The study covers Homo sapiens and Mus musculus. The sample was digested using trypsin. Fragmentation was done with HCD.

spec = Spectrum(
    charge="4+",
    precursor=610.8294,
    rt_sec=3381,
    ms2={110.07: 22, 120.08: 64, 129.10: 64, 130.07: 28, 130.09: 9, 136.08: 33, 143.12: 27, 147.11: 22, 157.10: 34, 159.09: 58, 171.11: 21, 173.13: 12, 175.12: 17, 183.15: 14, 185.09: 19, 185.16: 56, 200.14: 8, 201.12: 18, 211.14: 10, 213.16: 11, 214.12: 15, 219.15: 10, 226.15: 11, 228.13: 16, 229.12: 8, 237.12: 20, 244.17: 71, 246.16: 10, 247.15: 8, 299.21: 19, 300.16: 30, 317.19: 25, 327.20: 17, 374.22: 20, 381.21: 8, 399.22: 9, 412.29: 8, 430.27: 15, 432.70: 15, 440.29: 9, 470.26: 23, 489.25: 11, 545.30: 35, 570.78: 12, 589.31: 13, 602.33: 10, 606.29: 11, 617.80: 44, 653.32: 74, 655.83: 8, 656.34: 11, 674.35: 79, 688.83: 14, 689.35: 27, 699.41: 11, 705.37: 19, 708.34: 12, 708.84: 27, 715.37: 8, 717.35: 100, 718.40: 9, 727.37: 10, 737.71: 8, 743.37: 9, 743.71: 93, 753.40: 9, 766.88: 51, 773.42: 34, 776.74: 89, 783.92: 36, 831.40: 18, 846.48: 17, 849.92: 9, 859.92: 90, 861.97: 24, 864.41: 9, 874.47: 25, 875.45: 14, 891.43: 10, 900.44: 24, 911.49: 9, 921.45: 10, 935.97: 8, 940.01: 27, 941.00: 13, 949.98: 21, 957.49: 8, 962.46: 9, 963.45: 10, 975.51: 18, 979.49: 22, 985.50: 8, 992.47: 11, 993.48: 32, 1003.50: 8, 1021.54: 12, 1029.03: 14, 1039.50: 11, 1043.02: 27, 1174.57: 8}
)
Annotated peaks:
147.11: y1
470.26: y4
727.37: y12(2+)
783.92: y13(2+)
861.97: y15(2+)
911.49: y16(2+)
940.01: y17(2+)
1021.54: y18(2+)
185.09: b2
399.22: b4
874.47: b9
129.10: y1-H2O
130.09: y1-NH3
589.31: y5-H2O
718.40: y6-NH3
1003.50: y9-NH3
381.21: b4-H2O
157.10: a2
110.07: imm H
136.08: imm Y
Proposed sequence: SPLTYGVGVLNRYVEGKHPPEK
Probability: 85%
Modifications: none | Chemical formula: C111H174N30O32 | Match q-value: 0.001 | Precursor neutral mass: 2439.288 Da
Probably co-isolated: GVGIISEGNETVEDIAAR, 3+, precursor 610.65. Ions: y1 175.12, b3 214.12, y2 246.16, y3 317.19, b4 327.20, b5 440.29, y5 545.30, y6 674.35, y7 773.42, y11 1174.57